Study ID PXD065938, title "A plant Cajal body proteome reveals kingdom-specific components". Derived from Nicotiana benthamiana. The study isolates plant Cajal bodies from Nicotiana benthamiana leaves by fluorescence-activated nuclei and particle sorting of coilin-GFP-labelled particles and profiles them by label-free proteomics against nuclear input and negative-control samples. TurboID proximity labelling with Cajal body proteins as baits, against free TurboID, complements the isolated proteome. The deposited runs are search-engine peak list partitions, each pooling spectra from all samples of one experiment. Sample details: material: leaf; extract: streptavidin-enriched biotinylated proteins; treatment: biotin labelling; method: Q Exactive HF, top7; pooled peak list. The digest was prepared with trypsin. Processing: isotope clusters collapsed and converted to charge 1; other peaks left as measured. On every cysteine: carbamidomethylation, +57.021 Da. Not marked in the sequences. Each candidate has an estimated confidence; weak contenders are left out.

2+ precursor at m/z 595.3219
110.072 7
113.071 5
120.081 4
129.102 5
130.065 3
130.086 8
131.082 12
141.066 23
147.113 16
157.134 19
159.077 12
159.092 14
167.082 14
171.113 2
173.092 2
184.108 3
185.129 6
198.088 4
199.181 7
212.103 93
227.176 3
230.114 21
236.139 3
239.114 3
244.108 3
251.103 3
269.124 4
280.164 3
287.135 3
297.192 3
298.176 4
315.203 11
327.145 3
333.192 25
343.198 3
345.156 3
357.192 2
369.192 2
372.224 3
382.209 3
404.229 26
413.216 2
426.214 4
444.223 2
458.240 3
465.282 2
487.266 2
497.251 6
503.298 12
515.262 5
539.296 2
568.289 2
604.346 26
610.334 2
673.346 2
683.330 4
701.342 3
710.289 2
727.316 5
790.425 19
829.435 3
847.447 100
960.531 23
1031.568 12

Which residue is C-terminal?
Lysine, symbol K.

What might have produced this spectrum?
* GTALGWTVAWK: 0.99

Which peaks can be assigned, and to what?
147.113 y1+
333.192 y2+
404.229 y3+
503.298 y4+
604.346 y5+
790.425 y6+
847.447 y7+
960.531 y8+
1031.568 y9+
159.077 b2+
230.114 b3+
343.198 b4+
129.102 y1-H2O+
130.086 y1-NH3+
829.435 y7-H2O+
141.066 b2-H2O+
212.103 b3-H2O+
382.209 b5-H2O+
568.289 b6-H2O+
131.082 a2+
315.203 a4+
157.134 AL-CO internal
171.113 LG internal
173.092 TA internal
185.129 AL internal
244.108 GW internal
327.145 GWT-H2O internal
345.156 GWT internal
357.192 LGW internal
444.223 GWTV internal
458.240 LGWT internal
159.092 immonium W

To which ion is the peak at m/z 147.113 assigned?
Peak at m/z 147.113, assigned y1+: the last residue (K), charge 1+.

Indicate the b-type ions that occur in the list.
b2, b3 and b4.

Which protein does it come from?
Streptavidin (P22629, Streptomyces avidinii), residues 94 to 104.